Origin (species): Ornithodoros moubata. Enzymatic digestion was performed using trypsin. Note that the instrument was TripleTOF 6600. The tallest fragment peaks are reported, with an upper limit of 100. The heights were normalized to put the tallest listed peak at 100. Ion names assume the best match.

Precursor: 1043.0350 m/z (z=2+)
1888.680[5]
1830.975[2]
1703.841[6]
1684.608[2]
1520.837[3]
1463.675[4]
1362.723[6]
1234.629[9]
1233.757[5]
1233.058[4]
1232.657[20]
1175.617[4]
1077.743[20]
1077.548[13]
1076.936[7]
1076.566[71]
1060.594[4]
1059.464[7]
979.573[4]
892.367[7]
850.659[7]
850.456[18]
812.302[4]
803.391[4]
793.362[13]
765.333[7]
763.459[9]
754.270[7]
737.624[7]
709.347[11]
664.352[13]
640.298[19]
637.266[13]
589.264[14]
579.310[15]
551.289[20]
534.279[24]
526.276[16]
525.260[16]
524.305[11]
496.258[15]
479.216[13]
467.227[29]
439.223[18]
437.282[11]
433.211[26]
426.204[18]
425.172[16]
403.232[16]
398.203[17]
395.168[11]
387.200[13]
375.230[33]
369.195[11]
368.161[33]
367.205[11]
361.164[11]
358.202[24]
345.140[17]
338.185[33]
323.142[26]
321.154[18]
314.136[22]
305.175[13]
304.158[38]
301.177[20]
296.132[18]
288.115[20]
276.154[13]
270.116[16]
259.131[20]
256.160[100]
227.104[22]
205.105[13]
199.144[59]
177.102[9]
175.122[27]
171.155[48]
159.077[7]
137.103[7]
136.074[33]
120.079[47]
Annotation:
175.122 → y1
338.185 → y2
551.289 → y4
664.352 → y5
763.459 → y6
850.456 → y7
1076.566 → y9
1175.617 → y10
1232.657 → y11
199.144 → b2
256.160 → b3
403.232 → b4
321.154 → y2-NH3
534.279 → y4-NH3
579.310 → y10-H2O++
171.155 → a2
375.230 → a4
159.077 → internal GT
227.104 → internal PE
288.115 → internal GTE
314.136 → internal PES
345.140 → internal GTEG
368.161 → internal GFY
467.227 → internal VGFY
526.276 → internal PESVL
120.079 → immonium F
136.074 → immonium Y
Putative peptide: VVGFYGTEGVPESVLNVYR (prob. 0.99)
Modified residues: none
Formula: C96H145N23O29
Calculated mass: 2084.0579 Da
Cleavages seen: 12 of 18
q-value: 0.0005
Source protein: Vitellogenin (Vg, B6ZIV7)
Residues: 128-146
Protein's organism: Ornithodoros moubata
Observed mass: 2084.055 Da